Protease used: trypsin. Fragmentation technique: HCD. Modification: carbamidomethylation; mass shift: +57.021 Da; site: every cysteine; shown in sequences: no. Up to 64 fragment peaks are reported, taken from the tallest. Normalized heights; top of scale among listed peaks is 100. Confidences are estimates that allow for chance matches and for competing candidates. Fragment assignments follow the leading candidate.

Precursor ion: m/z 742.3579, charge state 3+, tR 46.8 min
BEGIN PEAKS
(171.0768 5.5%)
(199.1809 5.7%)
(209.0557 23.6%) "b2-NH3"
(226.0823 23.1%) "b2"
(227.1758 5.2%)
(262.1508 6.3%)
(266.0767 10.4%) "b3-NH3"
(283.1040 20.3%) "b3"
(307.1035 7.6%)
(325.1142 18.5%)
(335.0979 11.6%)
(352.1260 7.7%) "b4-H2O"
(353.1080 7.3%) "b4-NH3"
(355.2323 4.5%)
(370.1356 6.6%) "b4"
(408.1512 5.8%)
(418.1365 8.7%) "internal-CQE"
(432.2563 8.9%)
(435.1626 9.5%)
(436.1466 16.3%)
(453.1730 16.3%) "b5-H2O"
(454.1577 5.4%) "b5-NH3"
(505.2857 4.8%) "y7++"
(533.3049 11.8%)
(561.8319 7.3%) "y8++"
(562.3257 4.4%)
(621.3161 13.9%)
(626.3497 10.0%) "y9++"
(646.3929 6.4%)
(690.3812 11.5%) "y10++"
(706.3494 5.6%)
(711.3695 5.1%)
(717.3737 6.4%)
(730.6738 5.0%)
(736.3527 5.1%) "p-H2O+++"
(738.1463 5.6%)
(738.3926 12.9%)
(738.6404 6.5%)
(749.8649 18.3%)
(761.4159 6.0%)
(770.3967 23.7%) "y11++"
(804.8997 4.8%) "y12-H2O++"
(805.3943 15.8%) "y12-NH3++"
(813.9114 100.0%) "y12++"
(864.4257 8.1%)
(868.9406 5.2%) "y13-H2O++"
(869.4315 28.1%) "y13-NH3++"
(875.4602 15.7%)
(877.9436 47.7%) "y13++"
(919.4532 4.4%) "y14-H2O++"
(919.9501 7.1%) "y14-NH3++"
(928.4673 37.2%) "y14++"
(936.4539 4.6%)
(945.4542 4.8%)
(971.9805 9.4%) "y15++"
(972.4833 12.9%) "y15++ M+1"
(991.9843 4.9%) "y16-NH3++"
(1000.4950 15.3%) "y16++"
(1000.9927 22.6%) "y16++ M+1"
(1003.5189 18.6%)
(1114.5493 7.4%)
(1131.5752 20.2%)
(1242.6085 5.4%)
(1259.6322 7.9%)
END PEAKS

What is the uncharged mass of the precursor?
2224.052 Da = 3 × (m/z − 1.00728).

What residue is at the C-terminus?
K = lysine.

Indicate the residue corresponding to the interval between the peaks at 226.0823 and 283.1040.
The interval measures 57.0217 and matches glycine (G), residue mass 57.0215.

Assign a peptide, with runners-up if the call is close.
1. [Gln->pyro-Glu]-QNGSTQSCQELFRQQFRK - 0.99

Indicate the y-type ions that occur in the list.
y7, y8, y9, y10, y11, y12, y13, y14, y15 and y16.

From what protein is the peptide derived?
Zinc finger protein 397 (ZNF397, Q8NF99), residues 38 to 55.

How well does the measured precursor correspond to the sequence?
The deviation from the calculated m/z of 742.3554 is +3.4 ppm.

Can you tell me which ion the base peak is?
For m/z 813.9114, the assignment is y12++: the last 12 residues (SCQELFRQQFRK), charge 2+.